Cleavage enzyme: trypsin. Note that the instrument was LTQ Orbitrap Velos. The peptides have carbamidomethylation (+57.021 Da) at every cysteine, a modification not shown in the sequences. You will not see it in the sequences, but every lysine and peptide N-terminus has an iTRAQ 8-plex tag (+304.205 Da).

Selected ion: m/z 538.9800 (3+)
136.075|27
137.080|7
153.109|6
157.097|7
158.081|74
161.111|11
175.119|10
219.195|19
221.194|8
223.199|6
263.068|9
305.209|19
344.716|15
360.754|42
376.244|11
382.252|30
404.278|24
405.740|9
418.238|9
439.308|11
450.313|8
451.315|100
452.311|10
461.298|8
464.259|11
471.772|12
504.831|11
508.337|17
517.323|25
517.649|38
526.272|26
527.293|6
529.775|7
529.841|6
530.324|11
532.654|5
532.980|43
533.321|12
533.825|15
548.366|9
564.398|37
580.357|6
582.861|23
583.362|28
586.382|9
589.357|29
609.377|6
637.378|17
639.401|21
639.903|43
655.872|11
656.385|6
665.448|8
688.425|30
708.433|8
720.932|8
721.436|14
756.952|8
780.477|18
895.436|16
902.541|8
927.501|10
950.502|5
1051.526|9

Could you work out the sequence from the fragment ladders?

The neutral mass calculated from the precursor m/z 538.9800 and charge 3+ is 1613.918 Da.

y-ion ladder, read starting at the C-terminus, from H2O plus a proton (19.018):
y1 451.315: +432.297 = K(+304.21)
y2 564.398: +113.083 = L/I
y3 665.448: +101.050 = T
y4 780.477: +115.029 = D
y5 927.501: +147.024 = M(+15.99)
Remainder from the last y ion to MH+: 687.42 = a gap, left open

b ladder as read from the N-terminus, with a proton (1.007) as the base:
b1 404.278: +403.271 = V with the terminal +304.21
b2 461.298: +57.020 = G
b3 589.357: +128.059 = Q
b4 688.425: +99.068 = V
b6 950.502: +262.077 = tentatively D + F, or D + M(+15.99), or M + M, order unknown
From the final b ion to the whole peptide (MH+ minus water): 646.41 = a gap, left open

matched_peptide = VGQVM[Oxidation]DTLK; calculated_mass = 1613.927 Da. The mass differences alone cannot distinguish L from I.

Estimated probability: 99%
Identified fragments: y1+ (451.315); prec-H2O+++ (532.980); prec-CH4SO+++ (517.649); y2+ (564.398); b4+ (688.425); b3+ (589.357); b1+ (404.278); intact tag (305.209); y4+ (780.477); y5++ (464.259); y5+ (927.501); b7+ (1051.526); y3+ (665.448); b2+ (461.298); b6+ (950.502)